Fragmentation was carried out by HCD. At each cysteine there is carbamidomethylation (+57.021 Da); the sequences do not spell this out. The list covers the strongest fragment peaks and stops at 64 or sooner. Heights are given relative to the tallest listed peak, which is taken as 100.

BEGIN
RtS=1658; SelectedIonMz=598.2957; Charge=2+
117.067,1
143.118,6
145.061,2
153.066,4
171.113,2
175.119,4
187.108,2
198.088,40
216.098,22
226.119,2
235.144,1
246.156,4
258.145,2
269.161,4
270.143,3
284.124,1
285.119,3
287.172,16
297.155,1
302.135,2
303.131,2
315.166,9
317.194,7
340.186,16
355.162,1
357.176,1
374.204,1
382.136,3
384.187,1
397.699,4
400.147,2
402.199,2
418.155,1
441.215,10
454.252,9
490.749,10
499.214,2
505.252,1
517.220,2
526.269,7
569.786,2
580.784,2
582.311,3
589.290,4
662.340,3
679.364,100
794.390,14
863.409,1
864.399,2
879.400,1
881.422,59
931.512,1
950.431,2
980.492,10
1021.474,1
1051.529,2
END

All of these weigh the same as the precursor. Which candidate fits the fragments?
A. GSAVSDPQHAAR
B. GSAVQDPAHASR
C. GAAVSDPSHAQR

Answer: A
Ion types: b and y; matched: 23 for A, 13 for B and 3 for C.

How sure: 99%
Matched peaks:
- 117.07: a2
- 143.12: AV-CO internal
- 145.06: b2
- 171.11: AV internal
- 175.12: y1
- 187.11: VS internal
- 198.09: b3-H2O
- 216.10: b3
- 226.12: PQ internal
- 246.16: y2
- 258.15: SAV internal
- 284.12: VSD-H2O internal
- 287.17: a4
- 297.16: b4-H2O
- 302.14: VSD internal
- 315.17: b4
- 317.19: y3
- 340.19: y6²⁺
- 374.20: a5
- 384.19: b5-H2O
- 397.70: y7²⁺
- 402.20: b5
- 441.22: y8²⁺
- 454.25: y4
- 490.75: y9²⁺
- 499.21: b6-H2O
- 505.25: PQHAA internal
- 526.27: y10²⁺
- 569.79: y11²⁺
- 582.31: y5
- 589.29: parent-H2O²⁺
- 662.34: y6-NH3
- 679.36: y6
- 794.39: y7
- 863.41: y8-H2O
- 864.40: y8-NH3
- 879.40: b9
- 881.42: y8
- 950.43: b10
- 980.49: y9
- 1021.47: b11
- 1051.53: y10